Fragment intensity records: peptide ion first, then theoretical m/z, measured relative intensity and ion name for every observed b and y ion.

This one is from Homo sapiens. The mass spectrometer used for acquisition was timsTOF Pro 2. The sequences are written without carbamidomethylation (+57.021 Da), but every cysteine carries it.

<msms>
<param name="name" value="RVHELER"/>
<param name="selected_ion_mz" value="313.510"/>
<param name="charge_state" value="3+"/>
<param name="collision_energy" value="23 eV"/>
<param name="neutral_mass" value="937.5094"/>
<mz_array>256.177 304.162 318.185 342.177 382.706 391.711 393.236 417.246 522.278 546.288 635.362 683.347 764.405 782.416</mz_array>
<intensity_array>244 178 240 200 153 219 253 375 281 999 190 272 69 37</intensity_array>
<assignment>"b2" "y2" "b5++" "y5++" "b6++" "y6++" "b3" "y3" "b4" "y4" "b5" "y5" "b6" "y6"</assignment>
</msms>

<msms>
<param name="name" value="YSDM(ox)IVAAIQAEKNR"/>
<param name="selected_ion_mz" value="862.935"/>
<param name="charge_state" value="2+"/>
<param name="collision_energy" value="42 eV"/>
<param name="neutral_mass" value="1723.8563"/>
<mz_array>366.130 417.257 513.165 546.299 617.337 626.249 725.317 745.395 796.355 858.479 867.392 929.516 980.476 1000.553 1099.622 1179.571 1212.706</mz_array>
<intensity_array>450 558 450 999 490 920 588 284 284 588 353 666 715 333 823 656 108</intensity_array>
<assignment>"b3" "y3" "b4" "y4" "y5" "b5" "b6" "y6" "b7" "y7" "b8" "y8" "b9" "y9" "y10" "b11" "y11"</assignment>
</msms>

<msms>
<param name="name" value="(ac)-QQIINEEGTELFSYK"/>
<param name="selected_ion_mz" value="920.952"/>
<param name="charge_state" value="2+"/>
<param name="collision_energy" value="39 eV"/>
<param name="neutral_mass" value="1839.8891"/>
<mz_array>544.277 639.346 657.361 768.389 786.403 887.451 1184.543 1297.627</mz_array>
<intensity_array>554 590 265 891 999 867 530 674</intensity_array>
<assignment>"y4" "b5" "y5" "b6" "y6" "y7" "b10" "b11"</assignment>
</msms>

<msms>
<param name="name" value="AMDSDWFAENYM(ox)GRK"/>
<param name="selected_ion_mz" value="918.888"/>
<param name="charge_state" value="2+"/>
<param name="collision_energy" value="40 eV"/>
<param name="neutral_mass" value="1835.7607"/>
<mz_array>360.235 520.171 670.334 706.250 784.377 853.319 913.420 924.356 984.457 1131.525 1167.441 1317.604</mz_array>
<intensity_array>723 413 740 172 172 534 482 637 999 465 190 172</intensity_array>
<assignment>"y3" "b5" "y5" "b6" "y6" "b7" "y7" "b8" "y8" "y9" "b10" "y10"</assignment>
</msms>

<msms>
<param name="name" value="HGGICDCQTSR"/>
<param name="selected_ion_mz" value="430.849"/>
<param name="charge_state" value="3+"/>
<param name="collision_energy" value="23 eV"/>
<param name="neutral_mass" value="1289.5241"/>
<mz_array>363.199 400.644 463.676 464.674 491.257 515.197 520.218 525.224 800.281 926.345 928.340</mz_array>
<intensity_array>999 242 332 198 699 231 353 357 76 238 278</intensity_array>
<assignment>"y3" "b7++" "y7++" "b8++" "y4" "b9++" "y8++" "b5" "b7" "y7" "b8"</assignment>
</msms>

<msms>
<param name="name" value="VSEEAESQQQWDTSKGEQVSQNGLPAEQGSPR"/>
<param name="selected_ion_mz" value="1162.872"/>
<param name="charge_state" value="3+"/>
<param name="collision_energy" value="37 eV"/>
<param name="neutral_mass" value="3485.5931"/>
<mz_array>445.193 670.831 673.326 841.416 877.427 1024.446 1073.980 1125.565 1181.525 1253.623 1340.655</mz_array>
<intensity_array>805 999 835 835 895 343 313 552 850 194 686</intensity_array>
<assignment>"b4" "y13++" "y6" "y8" "y17++" "b18++" "b19++" "y11" "b21++" "y12" "y13"</assignment>
</msms>

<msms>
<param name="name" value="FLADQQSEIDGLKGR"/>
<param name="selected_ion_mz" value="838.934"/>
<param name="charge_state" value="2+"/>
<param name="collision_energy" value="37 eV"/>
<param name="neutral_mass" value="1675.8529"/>
<mz_array>261.160 360.235 447.224 473.319 530.341 575.282 645.368 703.341 758.452 919.416 974.527 1032.500 1102.585 1147.527 1230.644 1317.632 1345.671</mz_array>
<intensity_array>485 764 999 691 646 793 500 676 294 147 426 823 970 411 367 911 147</intensity_array>
<assignment>"b2" "y3" "b4" "y4" "y5" "b5" "y6" "b6" "y7" "b8" "y9" "b9" "y10" "b10" "y11" "b12" "y12"</assignment>
</msms>

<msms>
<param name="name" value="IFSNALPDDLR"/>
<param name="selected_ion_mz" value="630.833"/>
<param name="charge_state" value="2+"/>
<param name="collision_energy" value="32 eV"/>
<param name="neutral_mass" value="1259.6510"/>
<mz_array>261.160 288.203 348.192 403.230 462.235 518.257 533.272 615.310 646.356 728.394 743.409 799.431 913.474 973.463 1000.506 1147.574</mz_array>
<intensity_array>183 591 317 211 429 281 366 584 183 563 359 176 556 225 999 345</intensity_array>
<assignment>"b2" "y2" "b3" "y3" "b4" "y4" "b5" "y5" "b6" "y6" "b7" "y7" "y8" "b9" "y9" "y10"</assignment>
</msms>

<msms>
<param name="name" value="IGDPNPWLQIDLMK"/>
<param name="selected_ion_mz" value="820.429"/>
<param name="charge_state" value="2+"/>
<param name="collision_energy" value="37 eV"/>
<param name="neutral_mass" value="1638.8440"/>
<mz_array>383.193 497.235 506.264 594.288 619.348 747.407 780.367 860.491 893.452 1143.623</mz_array>
<intensity_array>999 594 810 310 162 283 702 283 661 702</intensity_array>
<assignment>"b4" "b5" "y4" "b6" "y5" "y6" "b7" "y7" "b8" "y9"</assignment>
</msms>

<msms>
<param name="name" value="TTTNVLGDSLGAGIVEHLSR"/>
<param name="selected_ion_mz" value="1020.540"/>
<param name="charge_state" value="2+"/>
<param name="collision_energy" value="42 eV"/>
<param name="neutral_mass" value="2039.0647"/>
<mz_array>418.193 512.294 517.262 641.337 687.367 802.394 981.548 1038.569 1130.569 1151.653 1353.712 1410.734</mz_array>
<intensity_array>491 386 421 806 596 999 648 894 911 491 789 210</intensity_array>
<assignment>"b4" "y4" "b5" "y5" "b7" "b8" "y9" "y10" "b12" "y11" "y13" "y14"</assignment>
</msms>

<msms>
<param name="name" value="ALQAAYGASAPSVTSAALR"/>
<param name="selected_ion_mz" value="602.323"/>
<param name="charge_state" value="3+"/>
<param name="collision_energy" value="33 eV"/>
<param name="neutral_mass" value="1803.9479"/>
<mz_array>313.187 359.240 384.224 430.277 451.259 455.261 486.777 517.309 594.323 618.325 618.357 675.346 675.854 717.425 746.383 804.457 833.415 901.510 904.452 972.547 1059.579 1088.537 1130.616 1187.638 1288.653</mz_array>
<intensity_array>208 181 198 122 524 435 280 455 330 323 745 415 112 359 353 340 376 999 40 145 36 195 89 228 79</intensity_array>
<assignment>"b3" "y3" "b4" "y4" "y9++" "b5" "y10++" "y5" "y13++" "b6" "y6" "b7" "y14++" "y7" "b8" "y8" "b9" "y9" "b10" "y10" "y11" "b12" "y12" "y13" "b14"</assignment>
</msms>

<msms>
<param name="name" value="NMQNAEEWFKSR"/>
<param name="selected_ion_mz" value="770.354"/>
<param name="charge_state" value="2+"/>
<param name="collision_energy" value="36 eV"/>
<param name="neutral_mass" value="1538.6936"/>
<mz_array>262.151 390.246 488.192 537.314 559.229 688.272 723.394 852.436 981.479 1052.516 1166.559 1294.617</mz_array>
<intensity_array>484 343 605 494 636 999 777 474 767 373 222 353</intensity_array>
<assignment>"y2" "y3" "b4" "y4" "b5" "b6" "y5" "y6" "y7" "y8" "y9" "y10"</assignment>
</msms>

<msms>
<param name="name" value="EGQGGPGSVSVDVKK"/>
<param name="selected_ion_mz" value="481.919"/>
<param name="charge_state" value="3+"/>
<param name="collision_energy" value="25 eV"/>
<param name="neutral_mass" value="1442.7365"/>
<mz_array>275.208 315.130 338.205 372.151 374.276 387.740 459.766 489.303 508.293 536.803 565.314 583.247 588.372 629.344 657.854 670.279 675.404 769.348 774.472 861.504 918.525 1015.578 1072.600 1129.621</mz_array>
<intensity_array>199 169 184 178 226 153 171 156 855 313 999 111 120 30 295 262 488 102 241 165 75 217 102 36</intensity_array>
<assignment>"y2" "b3" "y6++" "b4" "y3" "y7++" "y9++" "y4" "y10++" "y11++" "y12++" "b7" "y5" "y13++" "y14++" "b8" "y6" "b9" "y7" "y8" "y9" "y10" "y11" "y12"</assignment>
</msms>